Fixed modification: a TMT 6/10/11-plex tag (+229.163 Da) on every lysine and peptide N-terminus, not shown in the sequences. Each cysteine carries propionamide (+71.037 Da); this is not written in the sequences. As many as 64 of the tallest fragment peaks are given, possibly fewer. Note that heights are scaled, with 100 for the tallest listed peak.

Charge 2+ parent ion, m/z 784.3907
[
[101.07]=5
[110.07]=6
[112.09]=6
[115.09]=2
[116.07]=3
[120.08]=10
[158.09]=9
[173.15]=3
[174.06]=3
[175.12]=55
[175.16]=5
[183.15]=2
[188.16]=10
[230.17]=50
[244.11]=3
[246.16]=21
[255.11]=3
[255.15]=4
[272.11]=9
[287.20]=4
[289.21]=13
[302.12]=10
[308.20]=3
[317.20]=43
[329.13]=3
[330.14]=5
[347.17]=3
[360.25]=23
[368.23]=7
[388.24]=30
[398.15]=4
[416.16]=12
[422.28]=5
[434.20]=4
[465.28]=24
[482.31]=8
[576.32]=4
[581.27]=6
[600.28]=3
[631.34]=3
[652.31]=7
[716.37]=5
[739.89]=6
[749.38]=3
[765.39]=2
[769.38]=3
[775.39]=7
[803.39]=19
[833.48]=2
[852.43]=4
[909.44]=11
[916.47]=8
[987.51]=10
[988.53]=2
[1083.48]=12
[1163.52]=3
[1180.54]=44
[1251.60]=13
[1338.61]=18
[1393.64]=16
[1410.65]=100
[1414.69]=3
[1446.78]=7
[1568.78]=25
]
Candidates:
* SAPCGSLAFSGDR [high, 99%]
Mods: only the fixed ones; Elemental formula: C63[13C]4H107N18[15N]O22S; Monoisotopic mass: 1566.7663 Da; Intensity explained: 57%; Backbone bonds with an ion: 11 of 12; Source protein: Microtubule-associated protein 1A (Map1a, Q9QYR6); Protein's organism: Mus musculus
Identified fragments: 175.12: y1; 347.17: y3; 434.20: y4; 581.27: y5; 652.31: y6; 765.39: y7; 852.43: y8; 909.44: y9; 1083.48: y10; 1180.54: y11; 1251.60: y12; 317.20: b1; 388.24: b2; 716.37: b5; 803.39: b6; 916.47: b7; 987.51: b8; 1393.64: b12; 158.09: y1-17; 330.14: y3-17; 1163.52: y11-17; 289.21: a1; 360.25: a2; 775.39: precursor-18(2+); 416.16: int(PCGS); 600.28: int(PCGSLA); 112.09: R-17 immonium; 120.08: F immonium; 230.17: cleaved tag

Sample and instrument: The specimen is from Mus musculus. Conditions of this sample: material: brain myelin; mixed conditions: wild type and FA2H knockout at 6, 13 and 17 months. Enzyme used for proteolysis: trypsin. Instrument of acquisition: LTQ Orbitrap Velos. Fragments with a clear isotope pattern were recalculated as singly charged ions.